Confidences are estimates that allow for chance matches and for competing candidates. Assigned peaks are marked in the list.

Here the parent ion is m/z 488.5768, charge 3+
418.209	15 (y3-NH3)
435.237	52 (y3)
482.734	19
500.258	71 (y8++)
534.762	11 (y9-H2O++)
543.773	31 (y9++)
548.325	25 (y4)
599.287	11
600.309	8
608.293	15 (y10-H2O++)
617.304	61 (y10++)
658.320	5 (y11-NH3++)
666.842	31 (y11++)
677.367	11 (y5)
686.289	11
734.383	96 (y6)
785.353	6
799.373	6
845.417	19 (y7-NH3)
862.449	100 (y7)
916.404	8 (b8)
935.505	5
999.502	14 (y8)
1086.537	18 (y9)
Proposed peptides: {"MVFSHQGEIPYR": "99%"}
Mods: none | Molecular formula: C66H98N18O18S | Share of listed intensity explained: 90% | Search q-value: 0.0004 | Observed mass: 1462.709 Da | Residues whose order the peaks leave open: P10-R12

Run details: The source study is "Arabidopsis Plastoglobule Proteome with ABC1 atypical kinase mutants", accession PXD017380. The sample analysed here came from Arabidopsis thaliana. Experimental condition: strain: Col-0; time: 2.5 weeks growth; medium: soil, 16 hour photoperiod. Protease: trypsin. Acquisition instrument: Q Exactive.